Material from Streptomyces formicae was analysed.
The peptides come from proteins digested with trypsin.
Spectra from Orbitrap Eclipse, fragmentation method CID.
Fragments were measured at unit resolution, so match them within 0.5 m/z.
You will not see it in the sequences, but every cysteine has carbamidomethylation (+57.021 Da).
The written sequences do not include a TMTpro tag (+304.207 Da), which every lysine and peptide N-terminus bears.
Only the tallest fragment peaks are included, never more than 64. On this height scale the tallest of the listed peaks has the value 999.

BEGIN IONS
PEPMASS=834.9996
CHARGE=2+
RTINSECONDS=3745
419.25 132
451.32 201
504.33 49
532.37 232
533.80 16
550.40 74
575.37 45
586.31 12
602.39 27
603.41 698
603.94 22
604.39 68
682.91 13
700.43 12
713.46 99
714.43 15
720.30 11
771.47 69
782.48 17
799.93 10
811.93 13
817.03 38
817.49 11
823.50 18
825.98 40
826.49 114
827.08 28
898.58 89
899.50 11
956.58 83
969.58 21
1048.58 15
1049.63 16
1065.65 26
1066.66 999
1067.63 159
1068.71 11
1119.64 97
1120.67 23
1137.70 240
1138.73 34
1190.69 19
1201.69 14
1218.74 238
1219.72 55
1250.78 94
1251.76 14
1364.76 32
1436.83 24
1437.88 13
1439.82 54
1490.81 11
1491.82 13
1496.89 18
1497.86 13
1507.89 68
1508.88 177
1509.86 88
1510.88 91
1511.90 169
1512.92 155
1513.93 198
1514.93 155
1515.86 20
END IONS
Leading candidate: NLAPAGQYVK, probability 99%
Modifications: only the fixed ones
Chemical formula: C64[13C]14H127N15[15N]4O20
Theoretical neutral mass: 1667.9856 Da
Precursor error: -0.6 ppm
Share of listed intensity explained: 67%
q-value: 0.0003
Protein: D-alanyl-D-alanine carboxypeptidase (KY5_3125c, A0A291Q9J2)
Location: 391-400
Fragment ions: 419.25 (b1); 451.32 (y1); 504.33 (a2); 532.37 (b2); 550.40 (y2); 575.37 (a3); 603.41 (b3); 713.46 (y3); 714.43 (y3 13C); 771.47 (b5); 825.98 (p-H2O(2+)); 898.58 (y5); 899.50 (y5 13C); 956.58 (b7); 969.58 (y6); 1066.66 (y7); 1067.63 (y7 13C); 1119.64 (b8); 1137.70 (y8); 1138.73 (y8 13C); 1218.74 (b9); 1219.72 (b9 13C); 1250.78 (y9); 1251.76 (y9 13C)